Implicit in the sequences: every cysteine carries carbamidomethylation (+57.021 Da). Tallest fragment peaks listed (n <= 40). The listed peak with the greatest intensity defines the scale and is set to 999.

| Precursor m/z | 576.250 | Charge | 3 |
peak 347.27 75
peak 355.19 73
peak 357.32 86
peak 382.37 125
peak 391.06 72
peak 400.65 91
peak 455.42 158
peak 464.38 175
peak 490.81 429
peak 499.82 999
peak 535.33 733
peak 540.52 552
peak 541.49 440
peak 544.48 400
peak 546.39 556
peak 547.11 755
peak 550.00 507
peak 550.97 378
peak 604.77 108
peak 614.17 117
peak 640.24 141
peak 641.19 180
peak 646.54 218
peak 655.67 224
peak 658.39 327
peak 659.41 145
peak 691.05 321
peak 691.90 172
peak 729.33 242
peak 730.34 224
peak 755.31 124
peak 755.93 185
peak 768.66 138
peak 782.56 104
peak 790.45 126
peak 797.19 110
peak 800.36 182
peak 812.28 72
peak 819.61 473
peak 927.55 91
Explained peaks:
y3	347.27
y6	658.39
y7	729.33
y8	800.36
b9	927.55
b10(2+)	499.82
b11(2+)	535.33
b14(2+)	691.05
b15(2+)	755.31
b16(2+)	819.61
y6-H2O	640.24
b8-H2O(2+)	391.06
b10-H2O(2+)	490.81
y8(2+) or b8(2+)	400.65
y6 13C	659.41
ID: HTQNSSSGQAASSHEQA
P(correct): 0.99
Mods: none
Chemical formula: C66H103N25O30
Intensity explained: 42%
Cleavages seen: 6 of 16
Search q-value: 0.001
Specificity: one end was not made by the enzyme
Stretches of unproven order: H1-Q9, S12-H14

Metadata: Protein digestion was performed with trypsin. MS instrument: LTQ Orbitrap Velos. Fragment m/z values are accurate only to about 0.5.